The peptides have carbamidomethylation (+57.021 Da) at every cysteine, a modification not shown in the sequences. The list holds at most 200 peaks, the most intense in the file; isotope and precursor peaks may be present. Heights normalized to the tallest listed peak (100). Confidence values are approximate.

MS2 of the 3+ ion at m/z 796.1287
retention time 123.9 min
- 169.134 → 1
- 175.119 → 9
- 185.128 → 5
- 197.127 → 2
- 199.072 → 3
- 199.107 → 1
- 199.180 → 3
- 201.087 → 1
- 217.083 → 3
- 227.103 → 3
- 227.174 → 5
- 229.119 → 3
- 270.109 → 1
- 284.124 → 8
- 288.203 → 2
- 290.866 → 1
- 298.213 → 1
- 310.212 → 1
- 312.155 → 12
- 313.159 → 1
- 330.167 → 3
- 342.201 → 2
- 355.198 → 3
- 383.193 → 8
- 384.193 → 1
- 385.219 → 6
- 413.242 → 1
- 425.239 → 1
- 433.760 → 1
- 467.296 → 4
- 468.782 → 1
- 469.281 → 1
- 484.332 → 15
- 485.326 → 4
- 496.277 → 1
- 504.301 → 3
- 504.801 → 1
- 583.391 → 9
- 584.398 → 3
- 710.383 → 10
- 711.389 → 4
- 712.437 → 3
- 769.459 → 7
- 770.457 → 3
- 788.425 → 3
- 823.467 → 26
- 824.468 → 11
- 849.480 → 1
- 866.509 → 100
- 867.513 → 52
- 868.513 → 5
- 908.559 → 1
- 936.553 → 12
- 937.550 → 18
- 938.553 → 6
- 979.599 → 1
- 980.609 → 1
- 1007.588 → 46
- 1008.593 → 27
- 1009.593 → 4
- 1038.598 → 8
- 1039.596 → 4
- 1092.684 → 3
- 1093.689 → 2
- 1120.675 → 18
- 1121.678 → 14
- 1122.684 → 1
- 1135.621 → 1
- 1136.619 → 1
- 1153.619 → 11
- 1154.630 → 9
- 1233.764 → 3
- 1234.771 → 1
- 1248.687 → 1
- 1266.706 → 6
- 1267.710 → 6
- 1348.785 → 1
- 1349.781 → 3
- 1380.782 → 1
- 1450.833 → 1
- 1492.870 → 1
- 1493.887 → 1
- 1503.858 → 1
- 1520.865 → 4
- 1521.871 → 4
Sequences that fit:
  RIDVPELLAILDTAPGEVPVLR 99%
Theoretical neutral mass: 2385.3631 Da
Bond coverage: 16 of 21
Assigned peaks: 169.134 (internal-VP-CO) | 175.119 (y1) | 185.128 (internal-LA) | 197.127 (internal-VP) | 199.072 (internal-DT-H2O) | 199.107 (internal-PE-CO) | 199.180 (internal-LL-CO) | 217.083 (internal-DT) | 227.103 (internal-PE) | 227.174 (internal-LL) | 229.119 (internal-ID) | 284.124 (internal-PGE) | 288.203 (y2) | 298.213 (internal-LLA) | 310.212 (internal-PVL) | 312.155 (internal-DVP) | 313.159 (internal-DVP M+1) | 330.167 (internal-LDT) | 342.201 (internal-ILD) | 383.193 (internal-PGEV) | 384.193 (internal-PGEV M+1) | 385.219 (b3) | 413.242 (internal-AILD) | 425.239 (y8-NH3 2+) | 433.760 (y8 2+) | 467.296 (y4-NH3) | 468.782 (b8 2+) | 469.281 (b8 2+ M+1) | 484.332 (y4) | 504.301 (b9 2+) | 504.801 (b9 2+ M+1) | 583.391 (y5) | 584.398 (y5 M+1) | 710.383 (b6) | 711.389 (b6 M+1) | 712.437 (y6) | 769.459 (y7) | 770.457 (y7 M+1) | 823.467 (b7) | 824.468 (b7 M+1) | 849.480 (y8-NH3) | 866.509 (y8) | 867.513 (y8 M+1) | 868.513 (y8 M+2) | 908.559 (a8) | 936.553 (b8) | 937.550 (y9) | 938.553 (y9 M+1) | 979.599 (a9) | 980.609 (a9 M+1) | 1007.588 (b9) | 1008.593 (b9 M+1) | 1009.593 (b9 M+2) | 1038.598 (y10) | 1039.596 (y10 M+1) | 1092.684 (a10) | 1093.689 (a10 M+1) | 1120.675 (b10) | 1121.678 (b10 M+1) | 1122.684 (b10 M+2) | 1135.621 (y11-H2O) | 1136.619 (y11-H2O M+1) | 1153.619 (y11) | 1154.630 (y11 M+1) | 1233.764 (b11) | 1234.771 (b11 M+1) | 1248.687 (y12-H2O) | 1266.706 (y12) | 1267.710 (y12 M+1) | 1348.785 (b12) | 1450.833 (y14) | 1492.870 (a14) | 1503.858 (b14-NH3) | 1520.865 (b14) | 1521.871 (b14 M+1)

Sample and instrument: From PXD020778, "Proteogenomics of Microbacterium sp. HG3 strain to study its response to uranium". Derived from Microbacterium sp. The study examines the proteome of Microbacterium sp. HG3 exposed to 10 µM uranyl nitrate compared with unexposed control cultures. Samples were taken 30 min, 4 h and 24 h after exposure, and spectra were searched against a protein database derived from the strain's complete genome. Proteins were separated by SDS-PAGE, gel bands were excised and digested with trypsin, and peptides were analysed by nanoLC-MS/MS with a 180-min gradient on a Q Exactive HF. Sample details: strain: HG3. Protease for the digest: trypsin. Mass spectrometer: Q Exactive HF.